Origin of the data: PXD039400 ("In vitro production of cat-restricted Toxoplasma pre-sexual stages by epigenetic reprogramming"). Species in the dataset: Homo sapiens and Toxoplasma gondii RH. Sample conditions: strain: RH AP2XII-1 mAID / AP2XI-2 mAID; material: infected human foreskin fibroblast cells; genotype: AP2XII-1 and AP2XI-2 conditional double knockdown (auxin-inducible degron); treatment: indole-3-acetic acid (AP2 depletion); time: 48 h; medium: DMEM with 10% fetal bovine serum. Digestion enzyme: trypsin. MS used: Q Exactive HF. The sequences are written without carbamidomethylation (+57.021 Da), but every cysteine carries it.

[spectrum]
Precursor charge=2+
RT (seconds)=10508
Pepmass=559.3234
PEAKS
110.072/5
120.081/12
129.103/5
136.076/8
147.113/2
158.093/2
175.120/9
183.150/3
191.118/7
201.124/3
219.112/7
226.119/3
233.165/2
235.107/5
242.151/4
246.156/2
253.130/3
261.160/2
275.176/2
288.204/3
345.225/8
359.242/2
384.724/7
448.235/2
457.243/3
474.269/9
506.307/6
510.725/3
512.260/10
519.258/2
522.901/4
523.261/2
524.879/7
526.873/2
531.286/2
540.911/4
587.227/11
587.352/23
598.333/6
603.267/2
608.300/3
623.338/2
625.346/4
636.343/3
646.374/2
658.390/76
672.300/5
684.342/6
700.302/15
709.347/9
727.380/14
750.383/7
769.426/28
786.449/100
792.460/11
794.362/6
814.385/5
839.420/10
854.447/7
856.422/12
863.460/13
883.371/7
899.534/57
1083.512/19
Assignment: AFIQALEGLR [high, 99%]
Modifications: none
Elemental formula: C51H84N14O14
Calculated monoisotopic mass: 1116.6291 Da
Share of listed intensity explained: 57%
Bonds covered: 8 of 9
Stretches of unproven order: A1-F2
Peak identities: 786.45 y7; 658.39 y6; 899.53 y8; 769.43 y7-NH3; 587.35 y5; 120.08 imm F; 474.27 y4; 175.12 y1; 345.23 y3; 191.12 a2; 219.11 b2; 384.72 y7-H2O++; 242.15 int IQ; 288.20 y2; 457.24 y4-NH3; 233.17 int FI-CO; 261.16 int FI; 158.09 y1-NH3